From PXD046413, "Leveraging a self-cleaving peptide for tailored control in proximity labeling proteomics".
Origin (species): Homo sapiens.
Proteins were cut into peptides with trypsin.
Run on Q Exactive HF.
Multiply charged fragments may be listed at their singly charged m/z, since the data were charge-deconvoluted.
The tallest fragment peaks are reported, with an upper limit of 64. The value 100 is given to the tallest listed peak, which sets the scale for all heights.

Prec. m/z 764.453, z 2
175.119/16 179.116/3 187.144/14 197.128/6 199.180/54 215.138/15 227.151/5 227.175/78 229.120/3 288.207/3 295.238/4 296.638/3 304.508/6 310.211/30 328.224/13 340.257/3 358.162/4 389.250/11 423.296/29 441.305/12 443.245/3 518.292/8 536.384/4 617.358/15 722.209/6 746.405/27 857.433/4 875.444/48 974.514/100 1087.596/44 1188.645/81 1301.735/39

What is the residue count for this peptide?
The peptide is 13 residues long.

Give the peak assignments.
{"y1+ +R": 175.12, "y3+ +TL": 389.25, "y4+ +E": 518.29, "y5+ +V": 617.36, "y6+ +E": 746.41, "y7+ +E": 875.44, "y8+ +V": 974.51, "y9+ +I": 1087.60, "y10+ +T": 1188.65, "y11+ +I": 1301.74, "b2+ +IL": 227.18, "b3+ +I": 340.26, "b4+ +T": 441.31, "y7-H2O+": 857.43, "b4-H2O+": 423.30, "b5-H2O+": 536.38, "a2+": 199.18, "internal IT-CO": 187.14, "internal IT-H2O": 197.13, "internal IT": 215.14, "internal VE": 229.12, "internal LIT-H2O": 310.21, "internal LIT": 328.22, "internal VEE": 358.16}

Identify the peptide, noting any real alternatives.
ILITIVEEVETLR
Estimated probability: 99%

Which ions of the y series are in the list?
y1, y3, y4, y5, y6, y7, y8, y9, y10 and y11.

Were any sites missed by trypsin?
No missed sites.

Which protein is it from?
Plectin (PLEC, Q15149), residues 3424 to 3436.

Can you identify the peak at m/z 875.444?
The signal at m/z 875.444 corresponds to y7+, namely the last 7 residues (EEVETLR), charge 1+.